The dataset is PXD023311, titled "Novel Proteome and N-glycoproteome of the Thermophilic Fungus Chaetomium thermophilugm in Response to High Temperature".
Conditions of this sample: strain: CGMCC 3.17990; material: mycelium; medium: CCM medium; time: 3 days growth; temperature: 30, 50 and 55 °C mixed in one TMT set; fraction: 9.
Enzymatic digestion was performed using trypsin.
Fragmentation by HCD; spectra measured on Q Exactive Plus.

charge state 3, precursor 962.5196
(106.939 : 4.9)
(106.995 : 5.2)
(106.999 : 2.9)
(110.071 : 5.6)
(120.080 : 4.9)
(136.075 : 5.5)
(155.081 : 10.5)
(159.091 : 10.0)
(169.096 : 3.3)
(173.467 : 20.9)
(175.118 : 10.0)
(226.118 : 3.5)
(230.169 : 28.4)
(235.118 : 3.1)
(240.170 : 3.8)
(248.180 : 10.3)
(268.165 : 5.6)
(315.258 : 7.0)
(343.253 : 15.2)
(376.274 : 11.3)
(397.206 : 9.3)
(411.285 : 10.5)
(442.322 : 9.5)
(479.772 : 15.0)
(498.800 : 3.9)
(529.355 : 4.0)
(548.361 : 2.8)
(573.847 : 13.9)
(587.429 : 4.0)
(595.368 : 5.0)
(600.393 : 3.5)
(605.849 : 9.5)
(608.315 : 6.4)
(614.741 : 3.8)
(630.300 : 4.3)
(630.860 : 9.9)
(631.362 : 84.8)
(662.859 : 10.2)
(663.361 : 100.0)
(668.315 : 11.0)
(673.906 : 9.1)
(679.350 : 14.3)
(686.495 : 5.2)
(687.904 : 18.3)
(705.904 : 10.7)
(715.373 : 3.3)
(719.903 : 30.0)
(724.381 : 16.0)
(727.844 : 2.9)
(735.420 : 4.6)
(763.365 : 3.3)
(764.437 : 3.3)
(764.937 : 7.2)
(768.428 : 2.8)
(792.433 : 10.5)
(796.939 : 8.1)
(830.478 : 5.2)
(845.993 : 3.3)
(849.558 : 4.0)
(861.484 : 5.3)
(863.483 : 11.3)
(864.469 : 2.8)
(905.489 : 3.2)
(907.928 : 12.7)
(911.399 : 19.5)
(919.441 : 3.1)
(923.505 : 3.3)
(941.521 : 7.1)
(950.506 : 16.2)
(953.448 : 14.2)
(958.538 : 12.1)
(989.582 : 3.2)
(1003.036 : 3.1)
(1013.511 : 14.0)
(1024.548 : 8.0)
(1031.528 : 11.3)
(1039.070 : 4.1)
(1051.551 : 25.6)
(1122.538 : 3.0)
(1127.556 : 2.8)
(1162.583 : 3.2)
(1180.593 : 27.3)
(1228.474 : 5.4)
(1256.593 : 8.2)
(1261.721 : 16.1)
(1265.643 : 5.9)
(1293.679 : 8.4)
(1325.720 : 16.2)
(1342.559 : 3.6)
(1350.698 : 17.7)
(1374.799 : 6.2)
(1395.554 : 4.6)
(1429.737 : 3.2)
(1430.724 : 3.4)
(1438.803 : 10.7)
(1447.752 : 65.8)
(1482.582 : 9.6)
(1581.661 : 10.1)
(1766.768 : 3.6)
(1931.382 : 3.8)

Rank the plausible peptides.
[TMT6plex]-K[TMT6plex]VYM[Oxidation]VDDIPGIETSALAQAYAR (secure)

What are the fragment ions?
b7++ at 663.361, y14+ at 1447.752, b8++ at 719.903, intact tag at 230.169, y11+ at 1180.593, y10+ at 1051.551, y13+ at 1350.698, y9+ at 950.506, b7+ at 1325.720, b7-CH4SO+ at 1261.721, y14++ at 724.381, y6+ at 679.350, b8+ at 1438.803, y7+ at 792.433, internal PG at 155.081, y1+ at 175.118, b6++ at 605.849, internal PGIE at 397.206, y12+ at 1293.679, b10++ at 796.939, y5+ at 608.315, b8-CH4SO+ at 1374.799, internal IPG at 268.165, immonium Y at 136.075, b2+ at 686.495, b3+ at 849.558, b1+ at 587.429, b4++ at 498.800, y14-NH3+ at 1430.724, y14-H2O++ at 715.373, y11-H2O+ at 1162.583, y14-H2O+ at 1429.737, b14-H2O++ at 1003.036, b9++ at 768.428

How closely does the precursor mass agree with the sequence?
We calculate m/z 962.5210, so the error is -1.4 ppm.

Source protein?
Putative bifunctional purine biosynthesis protein (CTHT_0057880, G0SCN7, Chaetomium thermophilum), residues 283 to 304.

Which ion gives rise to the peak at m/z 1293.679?
The peak at m/z 1293.679 belongs to y12+, i.e. the last 12 residues (IETSALAQAYAR), charge 1+.

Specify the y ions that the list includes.
y1, y5, y6, y7, y9, y10, y11, y12, y13 and y14.